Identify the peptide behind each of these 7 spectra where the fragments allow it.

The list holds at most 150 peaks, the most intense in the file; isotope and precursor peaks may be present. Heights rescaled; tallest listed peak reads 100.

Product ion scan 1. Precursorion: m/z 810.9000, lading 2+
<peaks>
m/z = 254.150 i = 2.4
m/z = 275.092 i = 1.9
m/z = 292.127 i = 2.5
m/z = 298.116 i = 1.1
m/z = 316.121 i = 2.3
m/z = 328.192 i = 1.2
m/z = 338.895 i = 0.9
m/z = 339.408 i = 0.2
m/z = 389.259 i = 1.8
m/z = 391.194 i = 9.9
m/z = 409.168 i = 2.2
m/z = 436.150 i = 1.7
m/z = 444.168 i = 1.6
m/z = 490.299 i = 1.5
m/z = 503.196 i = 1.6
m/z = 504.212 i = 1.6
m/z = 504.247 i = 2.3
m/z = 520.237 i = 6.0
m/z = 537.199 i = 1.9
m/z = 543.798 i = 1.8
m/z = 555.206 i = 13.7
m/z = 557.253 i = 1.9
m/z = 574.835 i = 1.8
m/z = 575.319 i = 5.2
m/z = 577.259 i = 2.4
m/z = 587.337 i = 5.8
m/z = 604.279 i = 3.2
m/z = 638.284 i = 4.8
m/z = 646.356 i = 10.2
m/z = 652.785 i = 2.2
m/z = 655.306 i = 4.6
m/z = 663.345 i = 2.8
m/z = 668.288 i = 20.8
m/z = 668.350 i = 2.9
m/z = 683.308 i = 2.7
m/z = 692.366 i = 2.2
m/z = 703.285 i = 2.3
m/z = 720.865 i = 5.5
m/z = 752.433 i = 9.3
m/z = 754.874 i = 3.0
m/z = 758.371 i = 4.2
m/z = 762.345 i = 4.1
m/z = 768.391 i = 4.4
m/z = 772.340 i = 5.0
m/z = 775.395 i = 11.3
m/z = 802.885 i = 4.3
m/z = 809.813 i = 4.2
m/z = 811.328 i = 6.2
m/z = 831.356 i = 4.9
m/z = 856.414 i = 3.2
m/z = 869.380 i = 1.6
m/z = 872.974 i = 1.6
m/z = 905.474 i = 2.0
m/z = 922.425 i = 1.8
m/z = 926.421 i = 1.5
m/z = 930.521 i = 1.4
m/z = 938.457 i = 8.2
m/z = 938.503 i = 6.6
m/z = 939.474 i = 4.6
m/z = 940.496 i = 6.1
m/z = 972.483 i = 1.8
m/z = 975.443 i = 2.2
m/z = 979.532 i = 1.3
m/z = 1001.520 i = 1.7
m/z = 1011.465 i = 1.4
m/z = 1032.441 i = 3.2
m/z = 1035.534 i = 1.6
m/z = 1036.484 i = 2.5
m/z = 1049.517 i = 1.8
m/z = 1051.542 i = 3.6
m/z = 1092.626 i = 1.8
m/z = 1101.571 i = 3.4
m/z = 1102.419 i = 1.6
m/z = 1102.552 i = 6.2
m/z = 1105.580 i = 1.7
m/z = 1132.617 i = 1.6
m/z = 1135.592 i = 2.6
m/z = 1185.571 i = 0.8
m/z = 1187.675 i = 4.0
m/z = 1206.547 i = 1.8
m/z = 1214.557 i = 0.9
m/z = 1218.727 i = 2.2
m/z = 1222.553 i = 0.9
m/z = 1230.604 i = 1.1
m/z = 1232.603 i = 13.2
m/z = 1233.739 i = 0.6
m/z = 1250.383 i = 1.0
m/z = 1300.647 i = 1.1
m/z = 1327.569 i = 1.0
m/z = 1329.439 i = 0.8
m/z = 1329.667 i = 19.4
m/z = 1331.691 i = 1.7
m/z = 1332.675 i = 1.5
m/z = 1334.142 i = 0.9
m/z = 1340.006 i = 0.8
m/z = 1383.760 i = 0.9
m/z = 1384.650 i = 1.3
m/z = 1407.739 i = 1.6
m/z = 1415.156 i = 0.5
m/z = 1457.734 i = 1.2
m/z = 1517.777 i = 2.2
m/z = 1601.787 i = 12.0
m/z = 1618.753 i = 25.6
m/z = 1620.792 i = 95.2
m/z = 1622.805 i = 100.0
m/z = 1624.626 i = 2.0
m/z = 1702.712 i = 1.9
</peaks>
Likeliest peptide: YQVEYDAYK[+86.0368]LSR - low
Neutral mass: 1619.785 Da
Fragment annotation:
y5	752.433
y7	938.503
y8	1101.571
y9	1230.604
y10	1329.667
y11	1457.734
b2	292.127
b3	391.194
b4	520.237
b5	683.308
b7	869.380
b8	1032.441
y11-17(2+)	720.865
prec	1620.792

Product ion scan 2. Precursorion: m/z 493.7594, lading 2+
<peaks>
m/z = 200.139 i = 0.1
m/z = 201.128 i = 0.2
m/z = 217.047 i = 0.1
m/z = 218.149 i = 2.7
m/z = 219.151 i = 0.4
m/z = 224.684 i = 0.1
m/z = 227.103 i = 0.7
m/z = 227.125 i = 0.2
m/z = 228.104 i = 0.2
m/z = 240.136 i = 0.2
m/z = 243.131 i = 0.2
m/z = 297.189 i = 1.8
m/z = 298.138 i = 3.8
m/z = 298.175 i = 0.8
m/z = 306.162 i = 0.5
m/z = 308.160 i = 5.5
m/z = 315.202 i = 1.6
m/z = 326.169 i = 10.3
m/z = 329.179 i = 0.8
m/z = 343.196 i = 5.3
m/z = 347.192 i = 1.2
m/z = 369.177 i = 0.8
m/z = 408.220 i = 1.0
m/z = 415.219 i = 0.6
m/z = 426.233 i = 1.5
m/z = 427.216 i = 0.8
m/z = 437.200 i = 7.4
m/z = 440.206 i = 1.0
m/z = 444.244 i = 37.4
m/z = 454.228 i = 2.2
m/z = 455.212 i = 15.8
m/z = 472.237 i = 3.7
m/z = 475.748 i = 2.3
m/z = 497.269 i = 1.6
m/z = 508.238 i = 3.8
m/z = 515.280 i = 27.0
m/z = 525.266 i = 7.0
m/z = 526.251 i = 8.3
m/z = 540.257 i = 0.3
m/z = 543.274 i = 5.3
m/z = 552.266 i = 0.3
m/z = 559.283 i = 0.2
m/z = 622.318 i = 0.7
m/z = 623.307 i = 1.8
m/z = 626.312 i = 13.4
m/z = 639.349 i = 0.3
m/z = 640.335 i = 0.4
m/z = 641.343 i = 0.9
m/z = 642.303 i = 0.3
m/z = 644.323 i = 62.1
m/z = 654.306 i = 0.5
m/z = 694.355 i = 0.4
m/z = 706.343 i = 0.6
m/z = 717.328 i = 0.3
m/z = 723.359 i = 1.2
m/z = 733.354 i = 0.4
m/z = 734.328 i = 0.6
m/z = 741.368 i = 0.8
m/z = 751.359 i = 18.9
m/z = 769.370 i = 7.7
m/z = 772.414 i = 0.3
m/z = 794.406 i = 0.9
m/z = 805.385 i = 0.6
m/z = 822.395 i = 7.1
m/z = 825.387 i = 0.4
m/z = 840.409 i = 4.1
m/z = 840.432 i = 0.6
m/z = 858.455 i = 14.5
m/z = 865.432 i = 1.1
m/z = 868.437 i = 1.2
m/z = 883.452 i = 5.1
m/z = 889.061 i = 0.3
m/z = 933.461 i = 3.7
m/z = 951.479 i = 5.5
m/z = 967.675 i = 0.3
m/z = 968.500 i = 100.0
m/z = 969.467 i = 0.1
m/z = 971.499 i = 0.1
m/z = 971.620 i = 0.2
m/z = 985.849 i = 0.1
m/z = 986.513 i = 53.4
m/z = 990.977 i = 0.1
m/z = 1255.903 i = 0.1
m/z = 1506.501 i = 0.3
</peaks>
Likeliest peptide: QK[+86.0368]EAPEAK - high
Intensity explained: 68%; Protein's organism: Mus musculus; Neutral mass: 985.504 Da
Fragment annotation:
y2	218.149
y3	347.192
y4	444.244
y5	515.280
y6	644.323
y7	858.455
b2	343.196
b3	472.237
b4	543.274
b6	769.370
b7	840.409
y2-18	200.139
y3-18	329.179
y4-18	426.233
y4-17	427.216
y5-18	497.269
y6-18	626.312
b2-17	326.169
b3-18	454.228
b3-17	455.212
b4-18	525.266
b4-17	526.251
b5-18	622.318
b5-17	623.307
b6-18	751.359
b7-18	822.395
a2	315.202
prec	986.513
int PE	227.103
int EAP	298.138
int APEA	369.177
int K[+86.0368]EA	415.219
y2 13C	219.151
int PE 13C	228.104

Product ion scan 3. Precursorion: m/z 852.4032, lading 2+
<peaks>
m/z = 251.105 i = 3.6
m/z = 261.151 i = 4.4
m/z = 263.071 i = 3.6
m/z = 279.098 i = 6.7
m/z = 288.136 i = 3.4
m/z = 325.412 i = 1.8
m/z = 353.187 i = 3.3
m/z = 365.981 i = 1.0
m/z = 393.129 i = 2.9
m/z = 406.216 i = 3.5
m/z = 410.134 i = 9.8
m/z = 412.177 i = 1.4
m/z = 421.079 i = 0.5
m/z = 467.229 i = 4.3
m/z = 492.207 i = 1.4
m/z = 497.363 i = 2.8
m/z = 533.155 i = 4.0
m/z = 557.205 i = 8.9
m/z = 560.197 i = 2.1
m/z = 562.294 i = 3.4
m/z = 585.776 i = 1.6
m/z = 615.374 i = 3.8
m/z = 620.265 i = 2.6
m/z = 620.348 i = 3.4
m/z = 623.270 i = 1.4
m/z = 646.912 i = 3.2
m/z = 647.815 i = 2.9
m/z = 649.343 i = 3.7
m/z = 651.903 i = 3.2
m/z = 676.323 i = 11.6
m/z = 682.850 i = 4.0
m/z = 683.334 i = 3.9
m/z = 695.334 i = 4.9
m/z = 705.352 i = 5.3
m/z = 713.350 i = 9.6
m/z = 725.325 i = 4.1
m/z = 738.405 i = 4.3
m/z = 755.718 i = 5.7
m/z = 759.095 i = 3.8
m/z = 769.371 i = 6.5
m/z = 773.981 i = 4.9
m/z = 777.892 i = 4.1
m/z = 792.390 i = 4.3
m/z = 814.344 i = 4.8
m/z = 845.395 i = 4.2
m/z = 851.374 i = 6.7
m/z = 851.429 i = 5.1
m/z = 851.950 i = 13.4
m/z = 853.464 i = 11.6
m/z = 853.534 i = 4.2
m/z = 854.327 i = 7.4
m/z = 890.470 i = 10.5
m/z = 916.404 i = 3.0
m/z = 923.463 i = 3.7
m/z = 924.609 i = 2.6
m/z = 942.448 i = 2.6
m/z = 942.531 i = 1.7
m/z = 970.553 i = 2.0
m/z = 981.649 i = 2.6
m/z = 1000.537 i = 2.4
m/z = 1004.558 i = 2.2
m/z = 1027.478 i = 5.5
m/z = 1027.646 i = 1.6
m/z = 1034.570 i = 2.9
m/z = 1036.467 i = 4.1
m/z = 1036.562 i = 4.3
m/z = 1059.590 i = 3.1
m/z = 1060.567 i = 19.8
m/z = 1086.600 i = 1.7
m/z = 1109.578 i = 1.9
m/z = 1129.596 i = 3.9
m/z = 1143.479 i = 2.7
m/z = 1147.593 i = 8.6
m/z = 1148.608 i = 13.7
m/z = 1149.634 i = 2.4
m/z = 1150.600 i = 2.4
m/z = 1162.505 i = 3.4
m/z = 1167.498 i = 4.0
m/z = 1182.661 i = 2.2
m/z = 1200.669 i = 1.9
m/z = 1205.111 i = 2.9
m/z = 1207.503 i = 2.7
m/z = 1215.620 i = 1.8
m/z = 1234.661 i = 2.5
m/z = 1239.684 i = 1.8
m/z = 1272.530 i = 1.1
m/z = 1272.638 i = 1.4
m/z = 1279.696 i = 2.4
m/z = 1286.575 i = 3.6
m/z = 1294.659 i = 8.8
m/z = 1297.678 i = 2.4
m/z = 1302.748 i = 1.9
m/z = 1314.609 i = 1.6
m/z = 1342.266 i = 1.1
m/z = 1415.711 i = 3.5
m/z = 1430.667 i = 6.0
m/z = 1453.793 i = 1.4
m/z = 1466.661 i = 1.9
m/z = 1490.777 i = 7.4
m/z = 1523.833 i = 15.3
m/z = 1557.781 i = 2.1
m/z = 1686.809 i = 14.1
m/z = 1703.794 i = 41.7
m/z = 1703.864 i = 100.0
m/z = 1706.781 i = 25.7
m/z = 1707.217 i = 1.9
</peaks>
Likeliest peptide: DYMFSGLK[+86.0368]DETVGR - high
Intensity explained: 25%; Protein's organism: Mus musculus; Neutral mass: 1702.792 Da
Fragment annotation:
y6	676.323
y7	890.470
y9	1060.567
y10	1147.593
y11	1294.659
y12(2+)	713.350
b2	279.098
b3	410.134
b4	557.205
b7	814.344
b9	1143.479
b10	1272.530
y10-18	1129.596
a2	251.105
prec	1703.794

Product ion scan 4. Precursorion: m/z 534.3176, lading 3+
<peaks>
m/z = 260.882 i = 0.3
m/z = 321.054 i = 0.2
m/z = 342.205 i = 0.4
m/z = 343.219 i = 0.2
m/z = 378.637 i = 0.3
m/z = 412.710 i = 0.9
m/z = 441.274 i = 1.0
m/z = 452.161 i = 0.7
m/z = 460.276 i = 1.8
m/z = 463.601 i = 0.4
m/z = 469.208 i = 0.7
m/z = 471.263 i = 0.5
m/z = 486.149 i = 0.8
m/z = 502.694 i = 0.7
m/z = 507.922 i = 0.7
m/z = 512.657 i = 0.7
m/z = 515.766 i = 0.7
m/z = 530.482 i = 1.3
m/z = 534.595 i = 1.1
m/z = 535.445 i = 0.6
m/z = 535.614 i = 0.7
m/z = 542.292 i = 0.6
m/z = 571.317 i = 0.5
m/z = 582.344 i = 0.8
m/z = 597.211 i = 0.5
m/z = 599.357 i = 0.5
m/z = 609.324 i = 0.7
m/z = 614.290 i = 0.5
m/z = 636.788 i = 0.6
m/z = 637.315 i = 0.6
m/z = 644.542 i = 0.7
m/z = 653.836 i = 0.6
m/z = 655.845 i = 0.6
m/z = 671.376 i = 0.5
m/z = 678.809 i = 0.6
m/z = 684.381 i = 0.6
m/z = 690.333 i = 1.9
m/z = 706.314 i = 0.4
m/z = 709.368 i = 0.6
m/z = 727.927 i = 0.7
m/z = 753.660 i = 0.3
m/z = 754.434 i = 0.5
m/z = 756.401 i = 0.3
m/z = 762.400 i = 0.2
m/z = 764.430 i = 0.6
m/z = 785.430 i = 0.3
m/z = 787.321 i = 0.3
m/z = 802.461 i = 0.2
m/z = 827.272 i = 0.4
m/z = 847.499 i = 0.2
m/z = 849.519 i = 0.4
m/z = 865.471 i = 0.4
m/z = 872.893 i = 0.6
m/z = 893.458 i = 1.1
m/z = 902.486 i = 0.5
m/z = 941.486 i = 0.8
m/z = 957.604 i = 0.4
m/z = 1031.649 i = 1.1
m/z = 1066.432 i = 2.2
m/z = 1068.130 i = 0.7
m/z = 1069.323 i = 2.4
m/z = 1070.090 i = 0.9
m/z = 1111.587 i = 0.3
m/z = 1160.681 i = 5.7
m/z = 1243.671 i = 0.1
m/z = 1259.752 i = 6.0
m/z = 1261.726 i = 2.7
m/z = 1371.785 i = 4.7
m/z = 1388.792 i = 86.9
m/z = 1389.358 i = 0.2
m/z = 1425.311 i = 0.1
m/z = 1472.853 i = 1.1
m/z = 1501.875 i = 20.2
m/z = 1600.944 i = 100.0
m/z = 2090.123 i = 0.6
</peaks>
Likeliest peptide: VIEVELAK[+86.0368]HHVLK - very low
Neutral mass: 1599.931 Da
Fragment annotation:
y9	1160.681
y10	1259.752
y11	1388.792
y11(3+)	463.601
y12	1501.875
b3	342.205
b4	441.274
b7	754.434
b11(2+)	671.376
b12(2+)	727.927
prec	1600.944

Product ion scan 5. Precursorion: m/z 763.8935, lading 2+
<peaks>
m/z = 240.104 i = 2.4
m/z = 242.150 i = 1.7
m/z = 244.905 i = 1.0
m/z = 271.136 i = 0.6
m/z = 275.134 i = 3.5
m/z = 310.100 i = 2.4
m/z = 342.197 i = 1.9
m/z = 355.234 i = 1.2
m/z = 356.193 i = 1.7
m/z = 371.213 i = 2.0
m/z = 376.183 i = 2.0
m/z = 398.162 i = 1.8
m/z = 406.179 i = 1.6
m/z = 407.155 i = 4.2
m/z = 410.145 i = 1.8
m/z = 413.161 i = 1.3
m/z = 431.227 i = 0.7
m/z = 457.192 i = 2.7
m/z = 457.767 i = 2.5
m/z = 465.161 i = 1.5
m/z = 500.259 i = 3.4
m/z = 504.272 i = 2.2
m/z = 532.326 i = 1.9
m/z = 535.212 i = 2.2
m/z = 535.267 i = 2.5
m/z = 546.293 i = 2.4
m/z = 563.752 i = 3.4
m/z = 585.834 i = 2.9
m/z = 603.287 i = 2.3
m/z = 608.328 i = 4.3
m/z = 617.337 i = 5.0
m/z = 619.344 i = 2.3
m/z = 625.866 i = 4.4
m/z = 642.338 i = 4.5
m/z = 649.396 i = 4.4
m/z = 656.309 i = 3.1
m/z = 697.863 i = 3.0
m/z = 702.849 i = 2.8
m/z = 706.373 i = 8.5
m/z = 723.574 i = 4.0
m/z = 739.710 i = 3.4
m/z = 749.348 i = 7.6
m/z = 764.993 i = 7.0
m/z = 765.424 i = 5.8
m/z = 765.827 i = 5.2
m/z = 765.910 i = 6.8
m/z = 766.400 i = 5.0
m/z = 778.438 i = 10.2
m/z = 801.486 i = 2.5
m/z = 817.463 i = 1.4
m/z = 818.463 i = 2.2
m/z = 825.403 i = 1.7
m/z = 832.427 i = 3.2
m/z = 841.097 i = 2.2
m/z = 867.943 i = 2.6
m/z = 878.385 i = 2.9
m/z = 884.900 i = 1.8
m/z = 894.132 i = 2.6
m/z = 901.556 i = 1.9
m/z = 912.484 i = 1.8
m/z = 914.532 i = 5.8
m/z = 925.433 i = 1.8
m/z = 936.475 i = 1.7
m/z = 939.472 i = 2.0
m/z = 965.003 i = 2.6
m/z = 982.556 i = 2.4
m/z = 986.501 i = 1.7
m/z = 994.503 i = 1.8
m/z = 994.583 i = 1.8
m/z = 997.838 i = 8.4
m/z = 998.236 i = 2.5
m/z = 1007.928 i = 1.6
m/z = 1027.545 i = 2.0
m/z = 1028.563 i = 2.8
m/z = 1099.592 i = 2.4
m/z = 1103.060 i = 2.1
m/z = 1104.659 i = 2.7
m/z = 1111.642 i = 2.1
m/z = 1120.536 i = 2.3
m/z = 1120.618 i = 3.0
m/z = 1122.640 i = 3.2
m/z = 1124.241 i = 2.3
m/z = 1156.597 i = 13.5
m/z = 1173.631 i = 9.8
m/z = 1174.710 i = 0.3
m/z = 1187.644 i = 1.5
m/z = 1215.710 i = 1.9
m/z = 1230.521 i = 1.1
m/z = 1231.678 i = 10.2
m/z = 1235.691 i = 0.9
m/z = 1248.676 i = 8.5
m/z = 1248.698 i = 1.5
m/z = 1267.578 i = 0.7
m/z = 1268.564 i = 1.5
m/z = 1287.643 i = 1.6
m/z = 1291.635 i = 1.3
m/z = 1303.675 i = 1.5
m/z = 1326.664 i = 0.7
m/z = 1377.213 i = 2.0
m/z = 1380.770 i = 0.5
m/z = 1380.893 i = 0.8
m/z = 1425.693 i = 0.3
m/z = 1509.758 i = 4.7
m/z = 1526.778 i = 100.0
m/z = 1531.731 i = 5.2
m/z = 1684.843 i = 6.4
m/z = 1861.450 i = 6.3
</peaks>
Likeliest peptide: DYQQK[+86.0368]EIEFLK - high
Intensity explained: 13%; Protein's organism: Mus musculus; Neutral mass: 1525.772 Da
Fragment annotation:
y5	649.396
y6	778.438
y8	1120.618
y9	1248.676
y10(2+)	706.373
b3	407.155
b4	535.212
b5	749.348
b6	878.385
b9	1267.578
y10-17(2+)	697.863

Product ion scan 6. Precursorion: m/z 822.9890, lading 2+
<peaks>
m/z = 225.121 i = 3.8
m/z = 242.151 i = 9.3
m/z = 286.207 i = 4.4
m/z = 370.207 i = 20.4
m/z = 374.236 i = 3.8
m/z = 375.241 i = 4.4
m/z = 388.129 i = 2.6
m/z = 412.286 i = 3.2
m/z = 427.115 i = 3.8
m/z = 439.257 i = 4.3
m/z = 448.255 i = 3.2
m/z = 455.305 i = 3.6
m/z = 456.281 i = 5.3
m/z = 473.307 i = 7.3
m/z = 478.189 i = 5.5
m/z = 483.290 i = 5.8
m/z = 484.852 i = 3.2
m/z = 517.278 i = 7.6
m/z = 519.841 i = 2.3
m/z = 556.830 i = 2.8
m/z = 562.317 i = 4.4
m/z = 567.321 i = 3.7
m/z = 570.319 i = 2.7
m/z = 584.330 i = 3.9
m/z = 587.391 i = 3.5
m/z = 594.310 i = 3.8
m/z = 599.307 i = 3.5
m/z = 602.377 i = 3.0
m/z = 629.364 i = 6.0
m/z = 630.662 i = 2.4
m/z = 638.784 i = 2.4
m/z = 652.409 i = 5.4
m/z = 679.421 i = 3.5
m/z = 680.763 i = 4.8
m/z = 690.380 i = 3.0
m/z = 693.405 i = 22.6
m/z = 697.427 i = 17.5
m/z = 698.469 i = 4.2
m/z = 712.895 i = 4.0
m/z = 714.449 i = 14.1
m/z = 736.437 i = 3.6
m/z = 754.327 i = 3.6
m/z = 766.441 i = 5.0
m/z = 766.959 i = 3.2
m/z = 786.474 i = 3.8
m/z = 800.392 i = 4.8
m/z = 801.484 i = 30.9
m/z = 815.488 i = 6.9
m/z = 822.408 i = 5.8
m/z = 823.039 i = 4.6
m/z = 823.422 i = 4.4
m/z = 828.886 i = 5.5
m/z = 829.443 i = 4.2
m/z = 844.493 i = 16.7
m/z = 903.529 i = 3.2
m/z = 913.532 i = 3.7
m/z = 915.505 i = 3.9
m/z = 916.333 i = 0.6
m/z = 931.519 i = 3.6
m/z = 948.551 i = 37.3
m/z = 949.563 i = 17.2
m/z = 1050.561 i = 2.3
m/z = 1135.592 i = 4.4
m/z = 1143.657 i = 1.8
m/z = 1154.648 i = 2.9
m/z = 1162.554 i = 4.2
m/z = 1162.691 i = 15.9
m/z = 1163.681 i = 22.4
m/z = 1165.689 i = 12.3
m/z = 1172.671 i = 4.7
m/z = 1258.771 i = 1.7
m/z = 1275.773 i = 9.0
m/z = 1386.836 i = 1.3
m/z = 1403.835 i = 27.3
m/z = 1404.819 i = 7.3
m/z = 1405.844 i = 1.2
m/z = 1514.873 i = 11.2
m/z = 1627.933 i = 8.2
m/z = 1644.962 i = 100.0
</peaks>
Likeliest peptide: IQQLK[+86.0368]FSQIVNLK - high
Intensity explained: 61%; Protein's organism: Mus musculus; Neutral mass: 1643.963 Da
Fragment annotation:
y3	374.236
y4	473.307
y6	714.449
y7	801.484
y8	948.551
y9	1162.691
y10	1275.773
y11	1403.835
y12(2+)	766.441
b2	242.151
b3	370.207
b4	483.290
b5	697.427
b6	844.493
b7	931.519
b9	1172.671
b11(2+)	693.405
y4-17	456.281
y12-17	1514.873
b2-17	225.121
b5-18	679.421
b7-18	913.532
b9-18	1154.648
a7	903.529
prec	1644.962

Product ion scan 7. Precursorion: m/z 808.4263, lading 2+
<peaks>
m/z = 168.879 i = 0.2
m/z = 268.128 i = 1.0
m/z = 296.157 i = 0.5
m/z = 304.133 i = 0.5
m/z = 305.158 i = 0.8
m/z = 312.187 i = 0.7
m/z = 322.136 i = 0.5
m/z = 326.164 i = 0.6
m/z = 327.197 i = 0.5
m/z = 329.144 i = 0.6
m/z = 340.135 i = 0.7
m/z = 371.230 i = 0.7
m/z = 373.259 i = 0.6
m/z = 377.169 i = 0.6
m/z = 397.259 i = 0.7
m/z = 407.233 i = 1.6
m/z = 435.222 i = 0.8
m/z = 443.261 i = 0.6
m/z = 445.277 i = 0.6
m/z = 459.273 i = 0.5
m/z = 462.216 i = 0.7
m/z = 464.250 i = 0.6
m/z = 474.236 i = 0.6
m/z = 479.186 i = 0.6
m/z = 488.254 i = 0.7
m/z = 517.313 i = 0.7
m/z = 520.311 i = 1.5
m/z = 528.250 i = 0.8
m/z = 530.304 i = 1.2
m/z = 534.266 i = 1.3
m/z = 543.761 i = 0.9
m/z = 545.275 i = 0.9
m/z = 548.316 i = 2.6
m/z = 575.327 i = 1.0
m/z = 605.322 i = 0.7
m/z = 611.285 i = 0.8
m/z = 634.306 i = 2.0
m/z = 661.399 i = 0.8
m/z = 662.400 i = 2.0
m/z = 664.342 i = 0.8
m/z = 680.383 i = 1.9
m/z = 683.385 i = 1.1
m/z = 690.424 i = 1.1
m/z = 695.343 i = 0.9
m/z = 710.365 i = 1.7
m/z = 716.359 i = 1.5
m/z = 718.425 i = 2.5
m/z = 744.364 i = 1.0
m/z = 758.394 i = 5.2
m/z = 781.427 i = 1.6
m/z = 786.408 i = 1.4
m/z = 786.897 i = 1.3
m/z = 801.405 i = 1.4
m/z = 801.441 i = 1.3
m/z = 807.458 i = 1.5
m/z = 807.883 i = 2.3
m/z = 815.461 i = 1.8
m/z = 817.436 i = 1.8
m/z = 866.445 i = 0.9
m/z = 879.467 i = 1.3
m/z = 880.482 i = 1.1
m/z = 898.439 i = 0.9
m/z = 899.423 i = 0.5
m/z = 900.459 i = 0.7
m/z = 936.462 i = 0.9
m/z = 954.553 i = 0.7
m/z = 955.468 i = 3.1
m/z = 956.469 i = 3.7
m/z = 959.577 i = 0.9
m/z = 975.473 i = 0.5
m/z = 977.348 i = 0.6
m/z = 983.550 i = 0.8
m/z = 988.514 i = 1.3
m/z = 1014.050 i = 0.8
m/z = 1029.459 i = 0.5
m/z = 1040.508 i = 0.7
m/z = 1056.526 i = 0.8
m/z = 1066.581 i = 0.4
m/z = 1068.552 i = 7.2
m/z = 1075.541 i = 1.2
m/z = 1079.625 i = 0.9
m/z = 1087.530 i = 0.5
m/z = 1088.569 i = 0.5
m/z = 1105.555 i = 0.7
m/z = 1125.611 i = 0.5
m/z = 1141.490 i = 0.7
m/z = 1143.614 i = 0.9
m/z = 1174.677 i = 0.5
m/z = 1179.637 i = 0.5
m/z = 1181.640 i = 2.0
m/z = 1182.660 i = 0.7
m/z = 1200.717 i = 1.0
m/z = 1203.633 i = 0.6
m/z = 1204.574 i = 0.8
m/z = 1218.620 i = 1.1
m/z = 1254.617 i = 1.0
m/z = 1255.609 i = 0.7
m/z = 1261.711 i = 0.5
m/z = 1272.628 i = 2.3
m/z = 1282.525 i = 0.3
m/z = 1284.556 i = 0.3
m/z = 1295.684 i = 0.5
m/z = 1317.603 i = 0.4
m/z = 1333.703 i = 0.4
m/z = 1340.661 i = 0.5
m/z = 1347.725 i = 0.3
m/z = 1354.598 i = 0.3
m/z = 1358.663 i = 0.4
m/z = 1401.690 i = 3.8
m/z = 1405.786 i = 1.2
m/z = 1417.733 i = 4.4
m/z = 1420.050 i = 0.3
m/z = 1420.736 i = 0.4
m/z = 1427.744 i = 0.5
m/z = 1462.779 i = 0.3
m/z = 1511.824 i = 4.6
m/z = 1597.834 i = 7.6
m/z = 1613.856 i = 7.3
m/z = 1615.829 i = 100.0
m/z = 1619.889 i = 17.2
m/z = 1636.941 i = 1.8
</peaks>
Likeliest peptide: YSALIIGM[+15.9949]AYGAK[+86.0368]R - very low
Neutral mass: 1614.838 Da
Fragment annotation:
y4	517.313
y5	680.383
y7	898.439
y8	955.468
y9	1068.552
y10	1181.640
y12(2+)	683.385
b3	322.136
b4	435.222
b5	548.316
b6	661.399
b7	718.425
y3-17	443.261
b3-18	304.133
b5-18	530.304
a4	407.233
a7	690.424
y8 13C	956.469

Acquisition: Organism: Mus musculus. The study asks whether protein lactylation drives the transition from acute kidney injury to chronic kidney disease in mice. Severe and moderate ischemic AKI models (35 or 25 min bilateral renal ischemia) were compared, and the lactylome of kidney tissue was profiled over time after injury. For digestion, trypsin was used. Data were collected on timsTOF Pro. Fragment m/z values are singly charged equivalents where a charge could be assigned, and as recorded otherwise.